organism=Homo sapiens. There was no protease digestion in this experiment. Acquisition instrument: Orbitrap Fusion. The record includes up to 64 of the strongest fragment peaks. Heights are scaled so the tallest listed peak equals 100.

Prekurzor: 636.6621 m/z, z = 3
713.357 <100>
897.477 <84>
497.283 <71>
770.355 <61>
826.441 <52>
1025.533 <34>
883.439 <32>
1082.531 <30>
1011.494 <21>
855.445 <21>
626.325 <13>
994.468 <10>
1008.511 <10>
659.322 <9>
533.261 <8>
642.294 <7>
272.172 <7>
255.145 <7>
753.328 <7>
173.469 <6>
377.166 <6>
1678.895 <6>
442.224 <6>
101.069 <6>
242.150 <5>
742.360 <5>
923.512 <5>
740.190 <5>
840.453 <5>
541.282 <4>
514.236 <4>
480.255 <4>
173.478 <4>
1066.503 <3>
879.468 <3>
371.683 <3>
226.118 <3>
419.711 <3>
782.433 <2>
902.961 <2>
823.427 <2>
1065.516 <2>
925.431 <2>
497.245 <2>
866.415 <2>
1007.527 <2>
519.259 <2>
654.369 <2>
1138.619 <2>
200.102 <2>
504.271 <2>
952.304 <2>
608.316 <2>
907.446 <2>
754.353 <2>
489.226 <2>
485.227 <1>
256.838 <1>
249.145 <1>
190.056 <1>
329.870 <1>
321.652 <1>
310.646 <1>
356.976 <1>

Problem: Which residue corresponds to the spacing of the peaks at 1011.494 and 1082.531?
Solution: With a residue mass of 71.037, alanine (A) matches the gap of 71.037.

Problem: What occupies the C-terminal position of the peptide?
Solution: That is arginine (R).

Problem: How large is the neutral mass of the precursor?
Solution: 1906.964 Da [(m/z − 1.00728) × 3].

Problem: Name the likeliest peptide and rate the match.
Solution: NDQRQQLQALSEPQPR (prob. 99%)

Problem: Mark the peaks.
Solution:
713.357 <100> [y6]
897.477 <84> [y8]
497.283 <71> [y4]
770.355 <61> [b6]
826.441 <52> [y7]
1025.533 <34> [y9]
883.439 <32> [b7]
1082.531 <30> [b9]
1011.494 <21> [b8]
855.445 <21> [a7]
626.325 <13> [y5]
994.468 <10> [b8-NH3]
1008.511 <10> [y9-NH3]
659.322 <9> [n/a]
533.261 <8> [b9-NH3²⁺]
642.294 <7> [b5]
272.172 <7> [y2]
255.145 <7> [y2-NH3]
753.328 <7> [b6-NH3]
173.469 <6> [n/a]
377.166 <6> [b6-NH3²⁺]
1678.895 <6> [y14]
442.224 <6> [b7²⁺]
101.069 <6> [imm(Q)]
242.150 <5> [internal-QL]
742.360 <5> [a6]
923.512 <5> [n/a]
740.190 <5> [n/a]
840.453 <5> [n/a]
541.282 <4> [internal-QRQQ]
514.236 <4> [b4]
480.255 <4> [y4-NH3]
173.478 <4> [n/a]
1066.503 <3> [n/a]
879.468 <3> [y8-H2O]
371.683 <3> [n/a]
226.118 <3> [internal-PQ]
419.711 <3> [n/a]
782.433 <2> [n/a]
902.961 <2> [n/a]
823.427 <2> [n/a]
1065.516 <2> [b9-NH3]
925.431 <2> [n/a]
497.245 <2> [b8-H2O²⁺]
866.415 <2> [b7-NH3]
1007.527 <2> [y9-H2O]
519.259 <2> [n/a]
654.369 <2> [n/a]
1138.619 <2> [y10]
200.102 <2> [internal-QA]
504.271 <2> [y9-H2O²⁺]
952.304 <2> [n/a]
608.316 <2> [y5-H2O]
907.446 <2> [n/a]
754.353 <2> [n/a]
489.226 <2> [n/a]
485.227 <1> [n/a]
256.838 <1> [n/a]
249.145 <1> [y4²⁺]
190.056 <1> [n/a]
329.870 <1> [n/a]
321.652 <1> [b5²⁺]
310.646 <1> [n/a]
356.976 <1> [n/a]

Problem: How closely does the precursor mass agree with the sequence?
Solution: Calculated m/z 636.6609 implies an error of +1.9 ppm.

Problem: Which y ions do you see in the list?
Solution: y2, y4, y5, y6, y7, y8, y9, y10 and y14.

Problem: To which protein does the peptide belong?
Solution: Golgi membrane protein 1 (GOLM1, Q8NBJ4), residues 194 to 209.

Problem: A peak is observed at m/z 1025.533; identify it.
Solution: m/z 1025.533 corresponds to y9, i.e. the last 9 residues (QALSEPQPR), charge 1+.